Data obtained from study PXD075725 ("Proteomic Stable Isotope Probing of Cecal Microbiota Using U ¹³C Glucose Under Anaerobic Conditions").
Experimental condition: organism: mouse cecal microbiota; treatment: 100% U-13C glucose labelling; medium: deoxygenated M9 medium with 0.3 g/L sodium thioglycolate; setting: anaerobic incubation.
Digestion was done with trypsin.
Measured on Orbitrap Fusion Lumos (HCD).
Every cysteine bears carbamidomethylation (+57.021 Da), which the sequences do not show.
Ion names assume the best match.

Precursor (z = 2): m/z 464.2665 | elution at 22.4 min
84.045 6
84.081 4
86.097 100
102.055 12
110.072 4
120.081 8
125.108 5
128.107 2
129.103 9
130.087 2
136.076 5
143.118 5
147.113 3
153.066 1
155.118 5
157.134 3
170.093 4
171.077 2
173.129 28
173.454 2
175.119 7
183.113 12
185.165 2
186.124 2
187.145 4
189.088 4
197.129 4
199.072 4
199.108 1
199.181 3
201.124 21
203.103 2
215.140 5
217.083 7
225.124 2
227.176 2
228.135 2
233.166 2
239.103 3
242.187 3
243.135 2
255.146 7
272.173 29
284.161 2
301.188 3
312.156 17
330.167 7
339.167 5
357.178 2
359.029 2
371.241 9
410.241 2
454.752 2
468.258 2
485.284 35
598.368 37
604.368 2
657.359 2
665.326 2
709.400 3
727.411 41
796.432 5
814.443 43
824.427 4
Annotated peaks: 175.119 y(1); 272.173 y(2); 371.241 y(3); 485.284 y(4); 598.368 y(5); 727.411 y(6); 814.443 y(7); 201.124 b(2); 330.167 b(3); 255.146 y(2)-17; 468.258 y(4)-17; 709.400 y(6)-18; 796.432 y(7)-18; 183.113 b(2)-18; 312.156 b(3)-18; 173.129 a(2); 189.088 int. SE-28; 197.129 int. VP; 199.072 int. SE-18; 215.140 int. EL-28; 217.083 int. SE; 225.124 int. EL-18; 228.135 int. LN; 243.135 int. EL; 339.167 int. ELN-18; 357.178 int. ELN; 84.045 Imm-E-18; 86.097 Imm-L/I; 102.055 Imm-E
Proposed peptides:
1. LSELNVPR 99%
Modifications: none
Formula: C40H70N12O13
Calculated monoisotopic mass: 926.5185 Da
Explained intensity: 81%
Measured neutral mass: 926.518 Da
Cleavage: one end was not made by the enzyme
Order not shown by the fragments: none